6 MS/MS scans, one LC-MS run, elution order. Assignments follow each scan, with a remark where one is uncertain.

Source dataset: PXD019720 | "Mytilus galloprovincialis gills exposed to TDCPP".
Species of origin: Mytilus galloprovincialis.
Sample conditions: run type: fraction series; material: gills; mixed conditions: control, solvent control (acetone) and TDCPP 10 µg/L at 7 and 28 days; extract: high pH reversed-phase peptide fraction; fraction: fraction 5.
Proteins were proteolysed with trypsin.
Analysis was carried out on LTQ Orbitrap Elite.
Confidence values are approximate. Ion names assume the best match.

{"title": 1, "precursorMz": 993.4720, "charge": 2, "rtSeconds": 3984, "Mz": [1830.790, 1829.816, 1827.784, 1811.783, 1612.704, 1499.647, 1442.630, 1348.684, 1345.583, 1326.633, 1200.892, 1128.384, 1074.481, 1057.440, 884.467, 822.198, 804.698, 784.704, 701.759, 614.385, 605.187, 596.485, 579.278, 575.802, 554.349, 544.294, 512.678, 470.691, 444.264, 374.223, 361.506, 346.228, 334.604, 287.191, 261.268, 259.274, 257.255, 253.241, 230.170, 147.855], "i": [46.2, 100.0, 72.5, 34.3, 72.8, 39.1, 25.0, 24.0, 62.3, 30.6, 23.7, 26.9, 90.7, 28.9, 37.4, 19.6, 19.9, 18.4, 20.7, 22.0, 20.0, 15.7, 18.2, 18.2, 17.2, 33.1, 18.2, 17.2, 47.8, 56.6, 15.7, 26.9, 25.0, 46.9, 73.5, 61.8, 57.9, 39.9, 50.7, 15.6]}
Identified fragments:
1074.481: y10
1345.583: y13 +P[+15.9949]GT
1442.630: y14 +P
1499.647: y15 +G
1612.704: y16 +P[+15.9949]
287.191: b1 +[+229.1629]-G
374.223: b2 +S
544.294: b4 +P[+15.9949]G
1811.783: b17
1057.440: y10-NH3
346.228: a2
230.170: intact tag
Peptide matches:
  [+229.1629]-GSP[+15.9949]GPP[+15.9949]GTP[+15.9949]GPQGMQGMR: 20%
  [+229.1629]-GSP[+15.9949]GPP[+15.9949]GTPGPQGMQGM[+15.9949]R: 10%
  [+229.1629]-GSP[+15.9949]GPP[+15.9949]GTPGPQGM[+15.9949]QGMR: 5%
The peaks do not settle the modification site.

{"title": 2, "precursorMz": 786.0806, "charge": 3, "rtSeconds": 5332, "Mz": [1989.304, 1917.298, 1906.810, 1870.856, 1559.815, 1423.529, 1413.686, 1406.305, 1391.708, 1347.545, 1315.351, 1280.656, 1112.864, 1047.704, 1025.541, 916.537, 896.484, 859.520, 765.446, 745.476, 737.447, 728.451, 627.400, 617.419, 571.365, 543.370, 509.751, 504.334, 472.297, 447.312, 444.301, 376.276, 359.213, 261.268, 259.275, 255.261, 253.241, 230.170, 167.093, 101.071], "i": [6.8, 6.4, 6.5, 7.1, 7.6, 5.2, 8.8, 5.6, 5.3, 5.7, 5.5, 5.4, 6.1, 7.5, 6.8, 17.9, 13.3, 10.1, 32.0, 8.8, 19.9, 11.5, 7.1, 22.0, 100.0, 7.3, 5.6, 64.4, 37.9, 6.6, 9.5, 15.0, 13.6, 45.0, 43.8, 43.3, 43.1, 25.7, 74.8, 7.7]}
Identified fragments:
376.276: y1 +K[+229.1629]
447.312: y2 +A
504.334: y3 +G
617.419: y4 +I
745.476: y5 +Q
859.520: y6 +N
916.537: y7 +G
359.213: b1 +[+229.1629]-E
472.297: b2 +I
571.365: b3 +V
765.446: b4 +H[+57.0215]
896.484: b5 +M
1280.656: b9
728.451: y5-NH3
444.301: a2
543.370: a3
737.447: a4
101.071: immonium Q
230.170: intact tag
Peptide matches:
  [+229.1629]-EIVH[+57.0215]MQAGQC[+57.0215]GNQIGAK[+229.1629]: 75%

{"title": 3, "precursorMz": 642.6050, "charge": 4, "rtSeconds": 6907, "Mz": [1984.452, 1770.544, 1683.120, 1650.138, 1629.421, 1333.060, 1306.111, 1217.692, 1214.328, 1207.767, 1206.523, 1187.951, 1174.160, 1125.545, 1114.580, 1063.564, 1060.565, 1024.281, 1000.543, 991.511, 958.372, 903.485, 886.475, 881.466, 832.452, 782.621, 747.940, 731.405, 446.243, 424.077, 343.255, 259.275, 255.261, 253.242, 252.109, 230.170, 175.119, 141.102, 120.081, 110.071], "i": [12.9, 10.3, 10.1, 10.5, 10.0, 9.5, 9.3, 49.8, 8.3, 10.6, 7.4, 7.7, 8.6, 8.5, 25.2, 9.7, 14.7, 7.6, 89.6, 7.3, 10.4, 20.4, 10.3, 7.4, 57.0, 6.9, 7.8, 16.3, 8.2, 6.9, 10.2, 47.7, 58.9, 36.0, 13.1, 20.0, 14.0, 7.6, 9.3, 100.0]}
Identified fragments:
175.119: y1 +R
731.405: y6
832.452: y7 +T
903.485: y8 +A
1000.543: y9 +P
1114.580: y10 +N
446.243: b2 +[+229.1629]-TD
1217.692: b6
252.109: HN internal
110.071: immonium H
230.170: intact tag
Peptide matches:
  [+229.1629]-TDK[+229.1629]WIDVHNPATNE[+14.0157]VVTR: 35%

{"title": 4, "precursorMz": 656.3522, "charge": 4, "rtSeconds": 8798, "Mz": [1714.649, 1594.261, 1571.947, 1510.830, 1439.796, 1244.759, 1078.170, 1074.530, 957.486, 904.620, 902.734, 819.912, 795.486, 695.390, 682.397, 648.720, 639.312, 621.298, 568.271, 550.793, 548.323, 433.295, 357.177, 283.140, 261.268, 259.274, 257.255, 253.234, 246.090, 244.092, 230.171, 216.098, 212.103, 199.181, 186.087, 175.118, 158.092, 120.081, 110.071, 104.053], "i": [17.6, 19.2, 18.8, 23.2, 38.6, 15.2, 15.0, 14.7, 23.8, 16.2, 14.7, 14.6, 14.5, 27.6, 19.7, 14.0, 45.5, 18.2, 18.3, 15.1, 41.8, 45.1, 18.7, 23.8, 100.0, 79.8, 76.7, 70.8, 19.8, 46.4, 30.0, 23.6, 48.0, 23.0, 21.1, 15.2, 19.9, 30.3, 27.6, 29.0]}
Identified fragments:
175.118: y1 +R
682.397: y6
795.486: y7 +L
244.092: b2 +QD
357.177: b3 +L
568.271: b5 +PN
639.312: b6 +A
158.092: y1-NH3
621.298: b6-H2O
216.098: a2
283.140: PNA internal
104.053: immonium M
110.071: immonium H
230.171: intact tag
Peptide matches:
  QDLPNAMNAAEVTDK[+229.1629]LGLHSLR: 90%
Species: Mytilus galloprovincialis

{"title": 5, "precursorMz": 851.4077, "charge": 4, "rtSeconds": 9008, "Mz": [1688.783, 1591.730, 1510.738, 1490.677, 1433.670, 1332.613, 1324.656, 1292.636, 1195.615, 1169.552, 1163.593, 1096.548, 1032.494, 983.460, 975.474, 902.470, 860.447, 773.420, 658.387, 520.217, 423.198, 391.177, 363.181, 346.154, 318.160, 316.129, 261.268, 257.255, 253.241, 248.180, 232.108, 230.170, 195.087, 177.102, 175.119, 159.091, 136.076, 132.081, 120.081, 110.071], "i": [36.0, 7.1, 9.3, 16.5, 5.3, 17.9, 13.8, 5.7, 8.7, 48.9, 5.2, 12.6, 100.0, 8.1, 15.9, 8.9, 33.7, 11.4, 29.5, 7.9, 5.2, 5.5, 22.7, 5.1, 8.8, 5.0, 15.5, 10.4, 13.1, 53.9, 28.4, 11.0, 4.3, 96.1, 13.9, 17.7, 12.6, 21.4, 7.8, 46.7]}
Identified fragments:
175.119: y1 +R
658.387: y5
773.420: y6 +D
860.447: y7 +S
975.474: y8 +D
1032.494: y9 +G
1169.552: y10 +H
1332.613: y11 +Y
1433.670: y12 +T
1490.677: y13 +G
1591.730: y14 +T
1688.783: y15 +P
1163.593: b7
1292.636: b8 +E
195.087: HG internal
423.198: HGID internal
110.071: immonium H
120.081: immonium F
136.076: immonium Y
159.091: immonium W
230.170: intact tag
Peptide matches:
  [+229.1629]-FWE[+57.0215]VISDEHGIDPTGTYHGDSDLQLER: 35%
  [+229.1629]-FWEVISD[+57.0215]EHGIDPTGTYHGDSDLQLER: 30%
The peaks do not settle the modification site.

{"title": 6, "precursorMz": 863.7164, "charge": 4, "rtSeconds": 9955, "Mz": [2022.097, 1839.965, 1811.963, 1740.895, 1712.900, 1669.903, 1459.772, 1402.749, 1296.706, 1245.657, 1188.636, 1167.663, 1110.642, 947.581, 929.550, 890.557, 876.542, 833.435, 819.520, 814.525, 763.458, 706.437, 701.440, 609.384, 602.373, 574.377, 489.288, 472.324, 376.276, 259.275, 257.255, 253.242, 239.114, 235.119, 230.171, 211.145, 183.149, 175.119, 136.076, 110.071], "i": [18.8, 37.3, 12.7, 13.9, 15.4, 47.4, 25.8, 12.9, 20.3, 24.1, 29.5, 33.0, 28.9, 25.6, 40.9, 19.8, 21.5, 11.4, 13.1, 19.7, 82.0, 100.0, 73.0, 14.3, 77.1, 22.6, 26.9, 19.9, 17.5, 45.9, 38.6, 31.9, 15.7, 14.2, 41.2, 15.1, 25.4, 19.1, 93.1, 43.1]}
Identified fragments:
175.119: y1 +R
472.324: y4 +AIL
763.458: y6 +PH[+57.0215]
876.542: y7 +L
947.581: y8 +A
1110.642: y9 +Y
1167.663: y10 +G
1296.706: y11 +E
1459.772: y12 +Y
1669.903: y14 +PI
489.288: b3 +[+229.1629]-TTG
602.373: b4 +I
701.440: b5 +V
814.525: b6 +L
929.550: b7 +D
1188.636: b10 +SGD
1245.657: b11 +G
833.435: b15-H2O 2+
574.377: a4
183.149: PI-CO internal
211.145: PI internal
239.114: TH internal
110.071: immonium H
136.076: immonium Y
230.171: intact tag
Peptide matches:
  [+229.1629]-TTGIVLDSGDGVTHTVPIYEGYALPH[+57.0215]AILR: 30%